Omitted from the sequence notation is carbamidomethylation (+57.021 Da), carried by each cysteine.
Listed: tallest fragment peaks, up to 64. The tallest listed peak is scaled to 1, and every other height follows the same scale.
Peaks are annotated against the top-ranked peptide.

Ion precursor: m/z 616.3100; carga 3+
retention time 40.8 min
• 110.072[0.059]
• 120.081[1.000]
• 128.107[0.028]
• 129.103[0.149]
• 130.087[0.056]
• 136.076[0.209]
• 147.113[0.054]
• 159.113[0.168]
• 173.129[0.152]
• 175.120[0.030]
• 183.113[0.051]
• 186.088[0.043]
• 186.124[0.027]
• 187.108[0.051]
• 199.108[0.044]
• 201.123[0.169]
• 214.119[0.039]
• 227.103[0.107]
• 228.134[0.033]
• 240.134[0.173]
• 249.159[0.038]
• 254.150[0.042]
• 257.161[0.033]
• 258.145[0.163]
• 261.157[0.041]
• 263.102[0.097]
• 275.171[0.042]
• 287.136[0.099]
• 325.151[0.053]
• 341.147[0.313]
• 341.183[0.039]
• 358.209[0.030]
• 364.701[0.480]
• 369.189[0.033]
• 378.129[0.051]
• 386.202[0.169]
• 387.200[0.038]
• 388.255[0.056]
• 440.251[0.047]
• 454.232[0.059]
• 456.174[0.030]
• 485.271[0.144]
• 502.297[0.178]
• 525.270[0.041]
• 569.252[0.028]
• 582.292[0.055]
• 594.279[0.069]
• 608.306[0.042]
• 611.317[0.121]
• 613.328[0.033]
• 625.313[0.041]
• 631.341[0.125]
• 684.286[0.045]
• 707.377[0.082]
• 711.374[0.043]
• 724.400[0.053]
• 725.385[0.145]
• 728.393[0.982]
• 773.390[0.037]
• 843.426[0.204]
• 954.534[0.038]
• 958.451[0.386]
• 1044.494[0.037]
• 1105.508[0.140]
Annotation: 147.11 (y1+ +K); 275.17 (y2+ +Q); 388.26 (y3+ +L); 502.30 (y4+ +N); 631.34 (y5+ +E); 728.39 (y6+ +P); 364.70 (y6++); 843.43 (y7+ +D); 958.45 (y8+ +D); 1105.51 (y9+ +F); 201.12 (b2+ +VT); 386.20 (b4+ +AN); 485.27 (b5+ +V); 129.10 (y1-H2O+); 130.09 (y1-NH3+); 257.16 (y2-H2O+); 258.15 (y2-NH3+); 613.33 (y5-H2O+); 711.37 (y6-NH3+); 183.11 (b2-H2O+); 254.15 (b3-H2O+); 525.27 (b6-NH3+); 611.32 (b7-H2O+); 724.40 (b8-H2O+); 725.39 (b8-NH3+); 173.13 (a2+); 358.21 (a4+); 186.09 (internal AN); 186.12 (internal NV-CO); 199.11 (internal PE-CO); 214.12 (internal NV); 227.10 (internal PE); 228.13 (internal NL); 263.10 (internal FD); 287.14 (internal TAN); 341.15 (internal PEN); 378.13 (internal FDD); 454.23 (internal PENL); 456.17 (internal DPEN); 582.29 (internal PENLQ); 120.08 (immonium F)
Candidates, best first: {"VTANVGSLFDDPENLQK": 0.99}
Modified residues: none
Theoretical neutral mass: 1845.9109 Da
Share of listed intensity explained: 81%
Protein's organism: Homo sapiens
Neutral mass: 1845.908 Da
Order taken from the database: V1-T2, A3-N4, G6-L8

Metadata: Species of origin: Homo sapiens. The experiment used HCD for fragmentation.